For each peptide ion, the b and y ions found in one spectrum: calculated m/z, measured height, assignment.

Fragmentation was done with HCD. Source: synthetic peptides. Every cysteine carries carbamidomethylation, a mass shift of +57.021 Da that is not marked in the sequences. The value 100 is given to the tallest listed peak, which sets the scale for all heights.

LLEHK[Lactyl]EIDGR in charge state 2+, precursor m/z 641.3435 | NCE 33
[175.119, 13] = y1|[227.175, 22] = b2
[232.140, 100] = y2|[347.167, 13] = y3
[356.218, 3] = b3|[395.209, 1] = y6++
[460.251, 16] = y4|[463.738, 78] = y7++
[493.277, 12] = b4|[528.259, 21] = y8++
[584.801, 29] = y9++|[589.294, 42] = y5
[693.393, 13] = b5|[789.410, 72] = y6
[822.436, 11] = b6|[926.469, 48] = y7
[935.520, 6] = b7|[1050.547, 22] = b8
[1055.512, 47] = y8|[1107.568, 2] = b9
[1168.596, 4] = y9

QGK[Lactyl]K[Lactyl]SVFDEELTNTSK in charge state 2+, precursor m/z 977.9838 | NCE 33
[147.113, 27] = y1|[335.193, 24] = y3
[386.203, 100] = b3|[449.235, 28] = y4
[550.283, 38] = y5|[663.367, 31] = y6
[921.452, 18] = y8|[1036.479, 44] = y9
[1183.548, 71] = y10|[1282.616, 23] = y11
[1369.648, 80] = y12|[1569.764, 29] = y13

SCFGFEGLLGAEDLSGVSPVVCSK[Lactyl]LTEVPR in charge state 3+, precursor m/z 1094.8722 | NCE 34
[175.119, 39] = y1|[272.172, 100] = y2
[371.240, 57] = y3|[500.283, 18] = y4
[501.285, 7] = y8++|[601.330, 43] = y5
[630.834, 13] = y10++|[714.414, 37] = y6
[785.292, 7] = b7|[914.531, 13] = y7
[1001.563, 44] = y8|[1068.482, 14] = b10

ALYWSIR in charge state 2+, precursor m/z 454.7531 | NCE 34
[175.119, 31] = y1|[185.128, 18] = b2
[288.203, 7] = y2|[348.192, 1] = b3
[362.692, 1] = y5++|[375.235, 48] = y3
[561.314, 81] = y4|[724.378, 100] = y5
[837.462, 5] = y6

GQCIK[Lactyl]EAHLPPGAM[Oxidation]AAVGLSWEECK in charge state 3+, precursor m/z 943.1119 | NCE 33
[147.113, 66] = y1|[186.087, 100] = b2
[1008.445, 33] = y8|[1185.067, 76] = y21++
[1241.609, 20] = y22++

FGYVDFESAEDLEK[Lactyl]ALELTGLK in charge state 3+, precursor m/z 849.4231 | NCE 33
[147.113, 28] = y1|[205.097, 8] = b2
[260.197, 7] = y2|[317.218, 36] = y3
[368.160, 26] = b3|[418.266, 44] = y4
[467.229, 8] = b4|[522.819, 7] = y9++
[531.350, 33] = y5|[582.256, 13] = b5
[660.393, 43] = y6|[729.324, 7] = b6
[773.477, 72] = y7|[844.514, 100] = y8
[858.367, 11] = b7|[887.396, 19] = b15++
[945.399, 6] = b8|[1016.436, 5] = b9
[1044.630, 53] = y9|[1145.479, 6] = b10
[1173.672, 28] = y10|[1260.505, 18] = b11
[1286.757, 5] = y11|[1373.590, 5] = b12
[1401.784, 6] = y12|[1502.632, 10] = b13
[1530.826, 4] = y13|[1601.863, 2] = y14

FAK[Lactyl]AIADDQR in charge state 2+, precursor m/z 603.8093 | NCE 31
[175.119, 8] = y1|[219.113, 9] = b2
[303.178, 46] = y2|[394.698, 1] = y7++
[418.204, 11] = y3|[419.229, 57] = b3
[490.266, 19] = b4|[494.757, 6] = y8++
[533.231, 15] = y4|[604.269, 100] = y5
[717.353, 51] = y6|[788.390, 75] = y7
[988.506, 22] = y8|[1059.543, 3] = y9

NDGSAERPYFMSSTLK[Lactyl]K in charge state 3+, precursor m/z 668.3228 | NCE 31
[147.113, 69] = y1|[230.077, 100] = b2
[230.660, 2] = y3++|[287.099, 33] = b3
[347.229, 71] = y2|[374.131, 14] = b4
[433.736, 2] = y7++|[445.168, 2] = b5
[460.313, 26] = y3|[495.717, 4] = b9++
[561.361, 29] = y4|[569.252, 2] = b10++
[574.210, 1] = b6|[648.393, 21] = y5
[678.288, 2] = b12++|[715.379, 9] = y11++
[735.425, 75] = y6|[779.900, 30] = y12++
[815.419, 65] = y13++|[827.364, 3] = b8
[858.935, 39] = y14++|[866.465, 26] = y7
[887.446, 97] = y15++|[928.928, 4] = b16++
[944.959, 37] = y16++|[990.428, 22] = b9
[1013.534, 8] = y8|[1137.496, 3] = b10
[1273.650, 19] = y10